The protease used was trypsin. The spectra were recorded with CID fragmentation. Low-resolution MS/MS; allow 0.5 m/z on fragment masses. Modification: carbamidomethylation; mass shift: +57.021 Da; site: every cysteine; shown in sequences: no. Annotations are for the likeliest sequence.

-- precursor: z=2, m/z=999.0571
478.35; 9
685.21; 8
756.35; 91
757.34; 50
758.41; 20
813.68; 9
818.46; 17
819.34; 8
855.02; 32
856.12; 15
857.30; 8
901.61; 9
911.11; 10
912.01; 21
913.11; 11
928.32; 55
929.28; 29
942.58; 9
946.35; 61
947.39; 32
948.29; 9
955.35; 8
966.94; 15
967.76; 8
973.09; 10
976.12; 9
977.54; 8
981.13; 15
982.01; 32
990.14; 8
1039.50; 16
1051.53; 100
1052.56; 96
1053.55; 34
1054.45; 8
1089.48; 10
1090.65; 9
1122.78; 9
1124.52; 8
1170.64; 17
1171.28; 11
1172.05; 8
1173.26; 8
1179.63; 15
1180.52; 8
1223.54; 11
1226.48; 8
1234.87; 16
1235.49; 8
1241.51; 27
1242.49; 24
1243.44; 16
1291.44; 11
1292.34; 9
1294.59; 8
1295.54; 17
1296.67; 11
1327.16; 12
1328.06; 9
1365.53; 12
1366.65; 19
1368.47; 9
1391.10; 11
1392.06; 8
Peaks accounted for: 756.35 is y7, 1051.53 is y10 +PVV, 1179.63 is y12 +GA, 1294.59 is y13 +D, 1365.53 is y14 +A, 946.35 is b10, 1241.51 is b13 +PVV, 685.21 is b7-H2O, 928.32 is b10-H2O, 1124.52 is b12-H2O, 1223.54 is b13-H2O, 990.14 is precursor-H2O^2+, 757.34 is y7 isotope, 929.28 is b10-H2O isotope, 947.39 is b10 isotope, 1180.52 is y12 isotope, 1242.49 is b13 isotope
Hits:
1. FVQGTVADGAPVVPISAQLK - 90%
Modified residues: none
Molecular formula: C91H149N23O27
Calculated monoisotopic mass: 1996.0993 Da
Intensity explained: 45%
Order not shown by the fragments: F1-V6, G9-A10, P11-V13, P14-K20